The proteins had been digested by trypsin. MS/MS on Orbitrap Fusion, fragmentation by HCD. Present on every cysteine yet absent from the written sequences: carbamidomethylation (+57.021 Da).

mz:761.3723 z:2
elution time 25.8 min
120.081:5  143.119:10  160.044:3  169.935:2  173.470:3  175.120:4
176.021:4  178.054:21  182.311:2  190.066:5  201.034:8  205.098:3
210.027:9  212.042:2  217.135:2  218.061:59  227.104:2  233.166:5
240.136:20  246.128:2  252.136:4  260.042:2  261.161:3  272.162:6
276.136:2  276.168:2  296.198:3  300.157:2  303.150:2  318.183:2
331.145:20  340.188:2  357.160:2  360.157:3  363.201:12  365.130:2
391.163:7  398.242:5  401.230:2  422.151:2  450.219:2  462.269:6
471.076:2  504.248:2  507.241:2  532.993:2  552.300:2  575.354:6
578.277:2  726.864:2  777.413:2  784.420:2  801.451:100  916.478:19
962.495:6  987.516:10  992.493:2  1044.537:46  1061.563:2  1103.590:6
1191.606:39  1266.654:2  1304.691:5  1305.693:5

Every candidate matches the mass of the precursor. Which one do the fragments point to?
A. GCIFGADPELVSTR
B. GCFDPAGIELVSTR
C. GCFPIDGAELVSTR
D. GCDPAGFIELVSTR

A, that is, GCIFGADPELVSTR. Per candidate, the matched b and y ions number 14 for A, 8 for B, 8 for C and 7 for D.

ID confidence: 99%
Peak identities:
- y7, 801.451
- b2, 218.061
- y10, 1044.537
- y11, 1191.606
- b3, 331.145
- y8, 916.478
- y3, 363.201
- y9, 987.516
- FGAD internal, 391.163
- y5, 575.354
- y4, 462.269
- y12 isotope, 1305.693
- a2, 190.066
- y12, 1304.691
- IF-CO internal, 233.166
- imm. F, 120.081
- y1, 175.120
- IF internal, 261.161
- FG internal, 205.098
- a3, 303.150
- y7++, 401.230
- IFG internal, 318.183
- PEL internal, 340.188
- PE internal, 227.104
- FGA internal, 276.136
- y2, 276.168
- y7-NH3, 784.420